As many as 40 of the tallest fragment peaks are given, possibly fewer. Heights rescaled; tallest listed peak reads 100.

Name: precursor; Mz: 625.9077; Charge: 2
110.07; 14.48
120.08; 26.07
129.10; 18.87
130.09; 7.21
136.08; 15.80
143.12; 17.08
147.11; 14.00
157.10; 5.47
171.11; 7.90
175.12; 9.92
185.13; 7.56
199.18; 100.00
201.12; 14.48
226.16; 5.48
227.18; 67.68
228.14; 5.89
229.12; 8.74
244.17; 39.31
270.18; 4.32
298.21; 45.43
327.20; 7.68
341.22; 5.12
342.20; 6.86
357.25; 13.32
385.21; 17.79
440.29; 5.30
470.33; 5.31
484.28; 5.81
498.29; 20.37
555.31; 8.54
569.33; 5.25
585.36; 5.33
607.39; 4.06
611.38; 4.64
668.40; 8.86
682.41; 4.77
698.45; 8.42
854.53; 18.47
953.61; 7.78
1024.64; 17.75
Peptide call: IIAVGVIDILPK (about even); alternatively LIAVGVIDILPK (about even)
Peak labels (top candidate):
129.10 y1-H2O
130.09 y1-NH3
143.12 int. AV-CO
147.11 y1
157.10 int. VG
171.11 int. AV
185.13 int. IA
199.18 a2
201.12 int. ID-CO
226.16 y2-H2O
227.18 b2
228.14 int. AVG
229.12 int. ID
244.17 y2
270.18 int. GVI
298.21 b3
327.20 int. AVGV
341.22 int. IAVG
342.20 int. IDI
357.25 y3
385.21 int. GVID
470.33 y4
585.36 y5
698.45 y6
854.53 y8
953.61 y9
1024.64 y10

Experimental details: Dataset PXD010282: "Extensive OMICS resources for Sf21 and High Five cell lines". The study covers Spodoptera frugiperda and Trichoplusia ni. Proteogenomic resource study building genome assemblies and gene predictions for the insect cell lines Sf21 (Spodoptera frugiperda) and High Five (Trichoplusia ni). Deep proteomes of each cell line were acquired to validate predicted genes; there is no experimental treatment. The sample: strain: Sf21; material: cells; extract: tryptic peptides, high pH reversed-phase prefractionated; method: MaxQuant Andromeda peak list, HCD FTMS. Proteolysis was carried out with trypsin. Multiply charged fragments may be listed at their singly charged m/z, since the data were charge-deconvoluted.